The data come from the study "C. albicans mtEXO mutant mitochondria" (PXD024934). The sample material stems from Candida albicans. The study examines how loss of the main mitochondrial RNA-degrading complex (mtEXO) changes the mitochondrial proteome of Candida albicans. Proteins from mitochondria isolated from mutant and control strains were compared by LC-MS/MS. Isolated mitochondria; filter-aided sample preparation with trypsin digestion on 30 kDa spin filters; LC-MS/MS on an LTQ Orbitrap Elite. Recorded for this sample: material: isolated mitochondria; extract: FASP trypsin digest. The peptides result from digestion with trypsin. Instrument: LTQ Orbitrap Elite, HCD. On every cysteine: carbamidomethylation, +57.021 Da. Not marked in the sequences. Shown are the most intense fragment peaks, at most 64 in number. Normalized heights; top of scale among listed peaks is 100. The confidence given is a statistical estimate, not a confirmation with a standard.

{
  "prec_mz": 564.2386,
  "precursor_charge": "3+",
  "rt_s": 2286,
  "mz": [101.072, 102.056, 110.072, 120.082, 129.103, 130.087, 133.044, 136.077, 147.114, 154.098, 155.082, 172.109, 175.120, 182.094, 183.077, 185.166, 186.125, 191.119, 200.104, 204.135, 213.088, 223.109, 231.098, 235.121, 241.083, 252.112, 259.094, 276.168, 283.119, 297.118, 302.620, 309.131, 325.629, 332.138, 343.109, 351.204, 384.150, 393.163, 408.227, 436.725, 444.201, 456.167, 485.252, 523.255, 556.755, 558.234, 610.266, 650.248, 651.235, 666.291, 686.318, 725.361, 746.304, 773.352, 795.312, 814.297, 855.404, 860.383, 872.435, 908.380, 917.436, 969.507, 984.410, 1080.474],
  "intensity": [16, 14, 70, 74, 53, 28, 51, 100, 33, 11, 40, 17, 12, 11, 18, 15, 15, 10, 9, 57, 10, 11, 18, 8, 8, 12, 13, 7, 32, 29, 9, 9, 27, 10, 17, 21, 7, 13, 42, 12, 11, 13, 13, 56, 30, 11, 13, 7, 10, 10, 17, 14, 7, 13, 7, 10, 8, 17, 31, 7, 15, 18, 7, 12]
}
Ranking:
#1 QACGGHGYSSYN(deam)GFGK, 99%
Formula: C72H99N21O25S
Calculated mass: 1689.6842 Da
Precursor mass error: +5.8 ppm
Cleavages seen: 11 of 15
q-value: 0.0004
Stretches of unproven order: Q1-A2, G4-H6, G7-Y8
Annotated peaks:
136.077: immonium Y
120.082: immonium F
110.072: immonium H
204.135: y_2
523.255: y_5
129.103: y_1-18
133.044: immonium C(cam)
408.227: y_4
147.114: y_1
297.118: b_6-18^2
130.087: y_1-17
325.629: b_7-18^2
351.204: y_3
183.077: b_2-17
860.383: y_8
172.109: a_2
686.318: y_6
343.109: b_3-17
101.072: a_1
186.125: y_2-18
773.352: y_7
456.167: b_5-18
1080.474: y_10
252.112: internal GGH
558.234: parent-18^3
182.094: b_2-18
332.138: a_3
666.291: y_13^2
651.235: b_7-17
814.297: b_8-17
309.131: internal GGHG
200.104: b_2
746.304: y_14^2
650.248: b_7-18